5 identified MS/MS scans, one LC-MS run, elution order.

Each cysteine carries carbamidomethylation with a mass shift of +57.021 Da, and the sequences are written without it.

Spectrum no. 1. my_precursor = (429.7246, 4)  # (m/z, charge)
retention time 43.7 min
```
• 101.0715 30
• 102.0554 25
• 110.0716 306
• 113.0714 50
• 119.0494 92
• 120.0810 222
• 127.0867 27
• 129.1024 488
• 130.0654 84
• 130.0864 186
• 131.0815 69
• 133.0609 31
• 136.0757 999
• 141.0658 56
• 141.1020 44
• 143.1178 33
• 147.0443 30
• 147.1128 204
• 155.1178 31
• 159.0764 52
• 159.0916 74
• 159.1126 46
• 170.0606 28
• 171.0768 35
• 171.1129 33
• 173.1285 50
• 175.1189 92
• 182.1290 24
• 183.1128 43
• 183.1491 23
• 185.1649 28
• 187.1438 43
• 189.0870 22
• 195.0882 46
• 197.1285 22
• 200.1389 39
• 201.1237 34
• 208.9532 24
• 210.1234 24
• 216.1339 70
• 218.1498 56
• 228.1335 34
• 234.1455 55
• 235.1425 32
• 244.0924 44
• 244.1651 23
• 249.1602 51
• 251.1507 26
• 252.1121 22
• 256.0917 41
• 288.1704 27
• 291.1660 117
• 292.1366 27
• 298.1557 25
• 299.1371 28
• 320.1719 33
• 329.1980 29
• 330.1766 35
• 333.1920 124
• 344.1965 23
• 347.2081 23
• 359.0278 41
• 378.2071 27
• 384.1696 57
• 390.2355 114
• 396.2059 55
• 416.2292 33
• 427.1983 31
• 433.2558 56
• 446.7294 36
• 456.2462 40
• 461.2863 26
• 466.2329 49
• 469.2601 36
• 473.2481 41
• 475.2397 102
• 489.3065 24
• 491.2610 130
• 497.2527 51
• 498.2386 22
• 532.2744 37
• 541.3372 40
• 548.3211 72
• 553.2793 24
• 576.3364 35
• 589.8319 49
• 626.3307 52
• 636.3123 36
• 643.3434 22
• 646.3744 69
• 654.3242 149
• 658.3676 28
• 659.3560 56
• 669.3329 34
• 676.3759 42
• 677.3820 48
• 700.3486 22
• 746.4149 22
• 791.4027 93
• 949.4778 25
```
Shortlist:
1. KAFSGYLGTDQSKWK: 99%
Identified fragments: 101.0715: immonium Q; 120.0810: immonium F; 129.1024: y1-H2O; 130.0864: y1-NH3; 131.0815: int. GT-CO; 136.0757: immonium Y; 141.0658: int. GT-H2O; 143.1178: int. LG-CO; 147.1128: y1; 159.0764: int. GT; 159.0916: immonium W; 171.1129: int. LG; 182.1290: b2-H2O; 183.1128: b2-NH3; 200.1389: b2; 216.1339: int. SK; 244.0924: int. DQ; 298.1557: y7+++; 329.1980: b3-H2O; 333.1920: y2; 347.2081: b3; 396.2059: y6++; 416.2292: b4-H2O; 446.7294: y7++; 461.2863: y3; 466.2329: y8-H2O++; 473.2481: b5-H2O; 475.2397: y8++; 491.2610: b5; 548.3211: y4; 626.3307: a6; 636.3123: b6-H2O; 654.3242: b6; 658.3676: y5-H2O; 659.3560: y5-NH3; 676.3759: y5; 791.4027: y6; 949.4778: y8

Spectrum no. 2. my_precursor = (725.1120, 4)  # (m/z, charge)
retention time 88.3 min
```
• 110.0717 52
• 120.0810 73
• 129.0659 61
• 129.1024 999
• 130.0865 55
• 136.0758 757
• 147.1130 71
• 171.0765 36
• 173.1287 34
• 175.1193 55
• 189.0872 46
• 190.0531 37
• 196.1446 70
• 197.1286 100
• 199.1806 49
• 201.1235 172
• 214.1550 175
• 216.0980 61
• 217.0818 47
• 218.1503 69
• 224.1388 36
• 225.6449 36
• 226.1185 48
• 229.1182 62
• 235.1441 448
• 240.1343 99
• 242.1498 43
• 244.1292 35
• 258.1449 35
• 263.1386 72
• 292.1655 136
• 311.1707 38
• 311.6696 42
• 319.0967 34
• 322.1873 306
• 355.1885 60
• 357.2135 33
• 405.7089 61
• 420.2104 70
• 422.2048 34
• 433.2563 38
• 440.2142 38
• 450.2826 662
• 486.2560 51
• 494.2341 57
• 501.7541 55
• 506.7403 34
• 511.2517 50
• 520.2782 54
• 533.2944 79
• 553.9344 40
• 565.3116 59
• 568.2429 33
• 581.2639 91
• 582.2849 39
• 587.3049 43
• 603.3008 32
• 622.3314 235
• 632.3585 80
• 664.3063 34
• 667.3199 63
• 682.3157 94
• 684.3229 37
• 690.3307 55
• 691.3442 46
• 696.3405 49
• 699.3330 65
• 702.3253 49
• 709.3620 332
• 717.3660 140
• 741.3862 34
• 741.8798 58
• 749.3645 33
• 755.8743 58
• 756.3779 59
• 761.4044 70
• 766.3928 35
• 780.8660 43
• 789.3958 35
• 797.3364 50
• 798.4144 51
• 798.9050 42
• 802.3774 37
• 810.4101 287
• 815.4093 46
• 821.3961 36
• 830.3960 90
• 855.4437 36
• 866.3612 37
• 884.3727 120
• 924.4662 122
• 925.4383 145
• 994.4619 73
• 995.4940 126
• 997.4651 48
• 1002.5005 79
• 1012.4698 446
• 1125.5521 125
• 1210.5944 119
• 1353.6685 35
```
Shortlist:
1. VYKEM[+15.9949]YKTDLEKDIISDTSGDFRK: 99%
Identified fragments: 120.0810: immonium F; 129.1024: y1-H2O; 130.0865: y1-NH3; 136.0758: immonium Y; 147.1130: y1; 171.0765: int. TS-H2O; 173.1287: int. IS-CO; 189.0872: int. TS; 201.1235: int. IS; 217.0818: int. TD; 225.6449: y3++; 229.1182: int. DL; 235.1441: a2; 240.1343: int. KE-H2O; 244.1292: int. KD; 258.1449: int. KE; 263.1386: b2; 292.1655: int. YK; 311.6696: y5++; 355.1885: y6++; 357.2135: int. KDI; 405.7089: y7++; 433.2563: y3-NH3; 450.2826: y3; 486.2560: int. DLEK; 506.7403: y9++; 520.2782: b4; 553.9344: b13+++; 565.3116: y4; 568.2429: int. YKEM[+15.9949]; 622.3314: y5; 667.3199: b5; 691.3442: y6-H2O; 709.3620: y6; 741.3862: y13++; 810.4101: y7; 821.3961: b13-H2O++; 830.3960: b13++; 925.4383: y8; 994.4619: y9-H2O; 1012.4698: y9; 1125.5521: y10; 1353.6685: y12

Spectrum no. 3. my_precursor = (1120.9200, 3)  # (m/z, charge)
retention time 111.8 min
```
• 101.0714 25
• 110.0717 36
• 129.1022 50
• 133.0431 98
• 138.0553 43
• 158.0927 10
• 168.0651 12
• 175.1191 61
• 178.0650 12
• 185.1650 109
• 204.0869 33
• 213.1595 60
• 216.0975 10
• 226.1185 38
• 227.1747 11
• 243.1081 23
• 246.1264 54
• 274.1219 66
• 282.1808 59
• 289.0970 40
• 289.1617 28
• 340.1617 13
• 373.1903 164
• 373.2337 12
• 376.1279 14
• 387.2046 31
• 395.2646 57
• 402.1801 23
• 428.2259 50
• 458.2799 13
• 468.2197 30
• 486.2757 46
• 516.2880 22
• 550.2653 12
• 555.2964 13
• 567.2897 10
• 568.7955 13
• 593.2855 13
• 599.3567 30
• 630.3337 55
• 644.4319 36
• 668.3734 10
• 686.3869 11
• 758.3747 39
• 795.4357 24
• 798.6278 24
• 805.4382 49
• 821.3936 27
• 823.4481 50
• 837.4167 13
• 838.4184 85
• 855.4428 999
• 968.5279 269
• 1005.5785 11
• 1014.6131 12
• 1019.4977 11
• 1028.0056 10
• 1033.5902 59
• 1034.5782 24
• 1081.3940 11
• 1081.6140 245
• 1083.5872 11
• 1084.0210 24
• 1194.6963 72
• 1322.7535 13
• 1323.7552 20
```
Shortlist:
1. VICILSHPIKNTNDANSCQIIIPQNQVNR at M+1: 85%
2. something else: 15%
Identified fragments: 101.0714: immonium Q; 110.0717: immonium H; 133.0431: immonium C(cam); 158.0927: y1-NH3; 175.1191: y1; 185.1650: a2; 213.1595: b2; 216.0975: int. NT; 226.1185: int. PQ; 227.1747: int. IL; 243.1081: int. QN; 246.1264: int. IC-CO; 274.1219: int. IC; 289.0970: int. CQ; 289.1617: y2; 340.1617: int. PQN; 373.1903: b3; 376.1279: int. SCQ; 387.2046: int. ICI; 402.1801: int. CQI; 428.2259: y7++; 458.2799: a4; 468.2197: int. PQNQ; 486.2757: b4; 516.2880: y4; 567.2897: int. PQNQV; 599.3567: b5; 630.3337: y5; 668.3734: b6-H2O; 686.3869: b6; 805.4382: b7-H2O; 823.4481: b7; 838.4184: y7-NH3; 855.4428: y7; 968.5279: y8; 1019.4977: b18++; 1033.5902: b9; 1081.6140: y9; 1194.6963: y10; 1322.7535: y11; 1323.7552: y11 M+1

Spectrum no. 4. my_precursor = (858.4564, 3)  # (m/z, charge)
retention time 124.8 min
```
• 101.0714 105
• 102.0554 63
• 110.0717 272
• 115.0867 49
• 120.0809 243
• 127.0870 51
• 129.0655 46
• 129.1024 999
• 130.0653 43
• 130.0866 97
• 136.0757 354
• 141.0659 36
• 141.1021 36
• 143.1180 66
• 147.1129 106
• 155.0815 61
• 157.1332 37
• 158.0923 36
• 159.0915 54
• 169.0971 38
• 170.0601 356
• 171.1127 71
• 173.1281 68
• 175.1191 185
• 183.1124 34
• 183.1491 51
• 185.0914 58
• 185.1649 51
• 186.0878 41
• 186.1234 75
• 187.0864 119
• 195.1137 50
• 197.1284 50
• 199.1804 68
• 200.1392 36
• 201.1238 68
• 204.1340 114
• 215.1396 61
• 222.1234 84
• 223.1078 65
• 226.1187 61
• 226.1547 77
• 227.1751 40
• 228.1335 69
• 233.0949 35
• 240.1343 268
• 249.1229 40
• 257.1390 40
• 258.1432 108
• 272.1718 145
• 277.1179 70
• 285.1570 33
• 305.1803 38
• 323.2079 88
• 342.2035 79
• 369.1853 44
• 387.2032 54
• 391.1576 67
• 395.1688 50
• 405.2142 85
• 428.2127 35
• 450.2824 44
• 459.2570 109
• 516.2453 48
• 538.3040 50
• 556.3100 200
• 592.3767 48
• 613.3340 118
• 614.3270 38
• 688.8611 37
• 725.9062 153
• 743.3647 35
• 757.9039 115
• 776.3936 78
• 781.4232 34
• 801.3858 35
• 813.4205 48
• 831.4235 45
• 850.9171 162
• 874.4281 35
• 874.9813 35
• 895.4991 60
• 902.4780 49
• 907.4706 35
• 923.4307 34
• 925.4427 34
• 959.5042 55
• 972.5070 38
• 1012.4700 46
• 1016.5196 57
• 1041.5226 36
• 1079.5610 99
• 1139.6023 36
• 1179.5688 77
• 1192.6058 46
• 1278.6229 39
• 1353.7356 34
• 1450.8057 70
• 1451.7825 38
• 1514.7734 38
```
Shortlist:
1. EKFENLGIQPPKGVLM[+15.9949]YGPPGTGK: 99%
Identified fragments: 101.0714: immonium Q; 102.0554: a1; 120.0809: immonium F; 129.1024: y1-H2O; 130.0866: y1-NH3; 136.0757: immonium Y; 147.1129: y1; 186.1234: y2-H2O; 204.1340: y2; 240.1343: b2-H2O; 258.1432: b2; 285.1570: int. NLG; 305.1803: y3; 323.2079: int. PPK; 387.2032: b3-H2O; 405.2142: b3; 459.2570: y5; 516.2453: b4-H2O; 538.3040: y6-H2O; 556.3100: y6; 613.3340: y7; 725.9062: y15-CH4SO++; 743.3647: b6-H2O; 757.9039: y15++; 776.3936: y8; 801.3858: b7-NH3; 813.4205: y16-NH3++; 923.4307: y9; 972.5070: b17-NH3++; 1192.6058: y12; 1450.8057: y15-CH4SO

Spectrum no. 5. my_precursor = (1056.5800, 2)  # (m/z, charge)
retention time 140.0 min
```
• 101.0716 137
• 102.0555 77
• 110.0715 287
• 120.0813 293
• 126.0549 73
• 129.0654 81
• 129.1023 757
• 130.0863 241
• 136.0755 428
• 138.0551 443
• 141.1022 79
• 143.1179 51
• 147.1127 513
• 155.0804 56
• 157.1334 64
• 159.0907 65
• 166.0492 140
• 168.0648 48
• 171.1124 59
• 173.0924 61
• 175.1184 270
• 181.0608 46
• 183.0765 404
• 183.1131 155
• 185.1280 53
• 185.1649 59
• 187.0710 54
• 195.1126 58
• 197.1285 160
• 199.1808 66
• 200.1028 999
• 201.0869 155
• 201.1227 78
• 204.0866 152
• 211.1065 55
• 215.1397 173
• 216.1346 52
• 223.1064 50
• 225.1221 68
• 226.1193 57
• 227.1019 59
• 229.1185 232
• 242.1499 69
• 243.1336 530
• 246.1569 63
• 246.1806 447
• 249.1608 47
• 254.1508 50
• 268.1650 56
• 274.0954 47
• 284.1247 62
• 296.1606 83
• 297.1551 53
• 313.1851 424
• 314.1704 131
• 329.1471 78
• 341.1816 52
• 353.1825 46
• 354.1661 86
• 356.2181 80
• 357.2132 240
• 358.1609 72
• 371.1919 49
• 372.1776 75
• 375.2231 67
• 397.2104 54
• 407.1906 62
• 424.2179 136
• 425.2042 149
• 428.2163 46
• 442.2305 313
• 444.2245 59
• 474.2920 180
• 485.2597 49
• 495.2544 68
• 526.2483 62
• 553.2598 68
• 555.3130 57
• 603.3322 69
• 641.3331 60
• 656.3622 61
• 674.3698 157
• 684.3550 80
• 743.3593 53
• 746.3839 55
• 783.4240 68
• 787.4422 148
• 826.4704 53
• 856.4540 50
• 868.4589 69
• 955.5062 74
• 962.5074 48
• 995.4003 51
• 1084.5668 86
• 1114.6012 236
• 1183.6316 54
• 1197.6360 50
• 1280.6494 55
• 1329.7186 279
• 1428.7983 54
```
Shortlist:
1. AQLELEVSKAQQLAEVEVK: 99%
Identified fragments: 101.0716: immonium Q; 102.0555: immonium E; 129.1023: y1-H2O; 130.0863: y1-NH3; 147.1127: y1; 157.1334: int. LA-CO; 173.0924: int. AE-CO; 183.0765: b2-NH3; 185.1280: int. LA; 200.1028: b2; 201.0869: int. AE; 201.1227: int. EV-CO; 211.1065: int. EV-H2O; 215.1397: int. LE-CO; 216.1346: int. SK; 225.1221: int. LE-H2O; 229.1185: int. EV; 242.1499: int. QL; 243.1336: int. LE; 246.1806: y2; 296.1606: b3-NH3; 313.1851: b3; 314.1704: int. LAE; 353.1825: int. QLE-H2O; 354.1661: int. ELE-H2O; 356.2181: int. LEL; 357.2132: y3-H2O; 358.1609: int. EVE; 371.1919: int. QLE; 372.1776: int. ELE; 375.2231: y3; 424.2179: b4-H2O; 425.2042: b4-NH3; 442.2305: b4; 474.2920: y4; 485.2597: int. LELE; 555.3130: b5; 603.3322: y5; 656.3622: y6-H2O; 674.3698: y6; 684.3550: b6; 783.4240: b7; 1114.6012: y10; 1197.6360: b11; 1329.7186: y12; 1428.7983: y13

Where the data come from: Sample origin: Homo sapiens. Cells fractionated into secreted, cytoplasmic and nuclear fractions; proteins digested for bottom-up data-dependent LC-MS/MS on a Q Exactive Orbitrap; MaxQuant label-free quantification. Conditions of this sample: material: primary fibroblasts; treatment: untreated control; extract: cytoplasmic fraction; method: LC-MS/MS data-dependent, Q Exactive, label-free. Digestion enzyme: trypsin. Fragmented by HCD.